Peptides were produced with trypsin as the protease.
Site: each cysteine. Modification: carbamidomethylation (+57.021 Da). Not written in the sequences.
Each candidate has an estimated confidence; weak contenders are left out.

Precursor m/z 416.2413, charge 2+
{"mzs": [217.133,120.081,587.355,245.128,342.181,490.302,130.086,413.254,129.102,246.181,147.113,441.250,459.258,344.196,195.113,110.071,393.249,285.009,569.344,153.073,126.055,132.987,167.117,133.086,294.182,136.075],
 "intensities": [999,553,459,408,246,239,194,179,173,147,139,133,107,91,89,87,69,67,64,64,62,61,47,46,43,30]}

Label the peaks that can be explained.
  120.081 F immonium
  129.102 y1-18
  130.086 y1-17
  147.113 y1
  167.117 internal PP-28
  195.113 internal PP
  217.133 a2
  245.128 b2
  246.181 y2
  294.182 y5(2+)
  342.181 b3
  344.196 internal PFV
  393.249 y3
  441.250 internal PPFV
  490.302 y4
  587.355 y5

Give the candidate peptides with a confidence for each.
1. PFPPFVK 0.99

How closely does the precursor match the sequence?
Against the calculated m/z of 416.2418, the error is -1.2 ppm.